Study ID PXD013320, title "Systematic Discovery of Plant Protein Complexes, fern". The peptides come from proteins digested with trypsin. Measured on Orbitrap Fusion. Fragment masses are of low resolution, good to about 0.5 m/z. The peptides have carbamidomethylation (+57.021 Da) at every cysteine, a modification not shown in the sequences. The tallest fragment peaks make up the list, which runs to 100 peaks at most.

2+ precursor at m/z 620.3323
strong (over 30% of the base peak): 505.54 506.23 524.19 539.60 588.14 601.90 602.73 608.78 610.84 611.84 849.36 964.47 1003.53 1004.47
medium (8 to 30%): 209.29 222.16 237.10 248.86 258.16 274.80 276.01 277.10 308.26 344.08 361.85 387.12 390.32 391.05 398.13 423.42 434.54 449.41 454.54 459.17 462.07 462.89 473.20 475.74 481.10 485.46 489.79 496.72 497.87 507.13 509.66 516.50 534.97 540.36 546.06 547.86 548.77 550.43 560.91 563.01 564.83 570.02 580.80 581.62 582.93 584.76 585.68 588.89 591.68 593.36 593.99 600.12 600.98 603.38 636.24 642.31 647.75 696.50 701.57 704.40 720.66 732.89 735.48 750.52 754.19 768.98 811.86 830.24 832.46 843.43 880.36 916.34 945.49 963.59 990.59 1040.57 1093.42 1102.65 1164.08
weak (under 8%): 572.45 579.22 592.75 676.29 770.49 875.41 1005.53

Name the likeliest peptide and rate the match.
HVSVLLEADEK (secure)

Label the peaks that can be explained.
276.01,y2
391.05,y3
462.07,y4
704.40,y6
916.34,y8
1003.53,y9
1102.65,y10
237.10,b2
849.36,b8
964.47,b9
1093.42,b10
258.16,y2-H2O
610.84,p-H2O²⁺
1004.47,y9+i

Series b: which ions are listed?
b2, b8, b9 and b10.

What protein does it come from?
4-coumarate--CoA ligase (KP509_15G048400, A0A8T2T7G8), residues 183 to 193.